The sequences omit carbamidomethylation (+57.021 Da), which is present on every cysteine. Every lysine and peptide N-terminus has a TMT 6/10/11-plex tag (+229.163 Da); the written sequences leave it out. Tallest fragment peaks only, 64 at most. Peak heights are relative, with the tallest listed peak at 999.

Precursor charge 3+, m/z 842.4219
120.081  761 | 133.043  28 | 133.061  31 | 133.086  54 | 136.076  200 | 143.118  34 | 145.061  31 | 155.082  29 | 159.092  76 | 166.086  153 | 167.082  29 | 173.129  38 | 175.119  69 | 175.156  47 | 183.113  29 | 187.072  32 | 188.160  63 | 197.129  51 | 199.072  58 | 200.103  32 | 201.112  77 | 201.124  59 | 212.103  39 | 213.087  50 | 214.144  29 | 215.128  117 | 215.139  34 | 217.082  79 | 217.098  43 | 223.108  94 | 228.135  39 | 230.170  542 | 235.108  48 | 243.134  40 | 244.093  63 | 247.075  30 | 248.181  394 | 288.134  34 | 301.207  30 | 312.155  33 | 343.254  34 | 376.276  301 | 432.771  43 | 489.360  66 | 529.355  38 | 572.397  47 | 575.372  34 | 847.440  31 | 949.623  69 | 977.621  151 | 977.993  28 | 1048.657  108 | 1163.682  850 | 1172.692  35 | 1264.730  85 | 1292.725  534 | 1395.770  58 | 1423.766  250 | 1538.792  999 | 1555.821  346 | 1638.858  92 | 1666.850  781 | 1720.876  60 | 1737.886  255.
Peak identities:
1538.792  b9
1163.682  b6
1666.850  b10
120.081  Imm-F
230.170  cleaved tag
1292.725  b7
1737.886  b11
1423.766  b8
136.076  Imm-Y
166.086  y1
977.621  b4
1048.657  b5
223.108  y2
1638.858  a10
1264.730  a7
217.082  int SE
949.623  a4
244.093  int DQ
1720.876  b11-17
201.124  int LS
1395.770  a8
199.072  int SE-18
235.108  int FS
217.098  int FS-18
432.771  b3^2
243.134  int EL
228.135  int NI
173.129  int LS-28
215.139  int EL-28
187.072  int AD
200.103  int QA
145.061  int SG
247.075  int MD
183.113  int LS-18
977.993  b13-17^2
Proposed peptide: YKNIADEMDQAFSELSGF selected as M+2, good / YKNIADEMDQ[Deamidated]AFSELSGF selected as M+1, speculative
A deamidated peptide is hard to tell from a heavier isotope of the unmodified one.
Monoisotopic mass: 2522.2405 Da | Bonds covered: 11 of 17 | Precursor neutral mass: 2524.244 Da (M+2 peak) | Residues the ladder does not order: Y1-N3, F12-S16

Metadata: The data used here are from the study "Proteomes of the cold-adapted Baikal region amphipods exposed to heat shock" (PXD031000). Experimental condition: organism: Eulimnogammarus verrucosus; material: whole body; mixed conditions: heat shock (24.6 °C, 24 h), control 6 °C before and after exposition, pooled reference. The proteins underwent trypsin digestion. Measurements were performed with Q Exactive as the instrument. The peak lists were processed by MaxQuant, which moves fragments of known charge to their 1+ m/z.